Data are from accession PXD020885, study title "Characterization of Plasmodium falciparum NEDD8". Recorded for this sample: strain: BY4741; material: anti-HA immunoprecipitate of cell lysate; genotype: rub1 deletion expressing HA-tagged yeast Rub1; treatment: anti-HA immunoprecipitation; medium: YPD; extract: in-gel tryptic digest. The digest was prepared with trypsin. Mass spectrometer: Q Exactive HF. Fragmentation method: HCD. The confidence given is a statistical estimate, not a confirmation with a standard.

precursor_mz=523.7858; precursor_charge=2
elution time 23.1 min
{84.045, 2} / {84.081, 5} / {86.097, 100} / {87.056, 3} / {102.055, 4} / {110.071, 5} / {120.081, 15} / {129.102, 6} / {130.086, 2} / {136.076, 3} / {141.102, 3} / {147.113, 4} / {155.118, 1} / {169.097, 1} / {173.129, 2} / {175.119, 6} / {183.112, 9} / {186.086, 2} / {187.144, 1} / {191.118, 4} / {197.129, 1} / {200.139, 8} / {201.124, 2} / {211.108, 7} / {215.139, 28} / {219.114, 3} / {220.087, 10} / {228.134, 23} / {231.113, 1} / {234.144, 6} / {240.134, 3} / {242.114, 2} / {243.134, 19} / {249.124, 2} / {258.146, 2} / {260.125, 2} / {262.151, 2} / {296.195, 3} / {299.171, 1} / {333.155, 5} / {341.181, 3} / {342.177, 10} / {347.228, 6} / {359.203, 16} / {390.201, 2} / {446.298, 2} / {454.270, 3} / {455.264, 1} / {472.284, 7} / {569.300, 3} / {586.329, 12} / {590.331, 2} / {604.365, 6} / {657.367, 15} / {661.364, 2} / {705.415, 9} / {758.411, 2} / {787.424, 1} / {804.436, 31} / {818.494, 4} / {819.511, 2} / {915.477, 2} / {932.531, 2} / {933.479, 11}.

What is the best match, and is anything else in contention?
IEFANLPSR (almost certain)

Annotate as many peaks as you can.
84.045	imm(E-H2O)
86.097	imm(L/I)
87.056	imm(N)
102.055	imm(E)
120.081	imm(F)
175.119	y(1)
186.086	int AN
191.118	int FA-CO
215.139	a(2)
219.114	int FA
228.134	y(4)-NH3^2+
243.134	b(2)
262.151	y(2)
299.171	int ANL
333.155	int FAN
342.177	y(3)-NH3
359.203	y(3)
390.201	b(3)
455.264	y(4)-NH3
472.284	y(4)
569.300	y(5)-NH3
586.329	y(5)
657.367	y(6)
804.436	y(7)
933.479	y(8)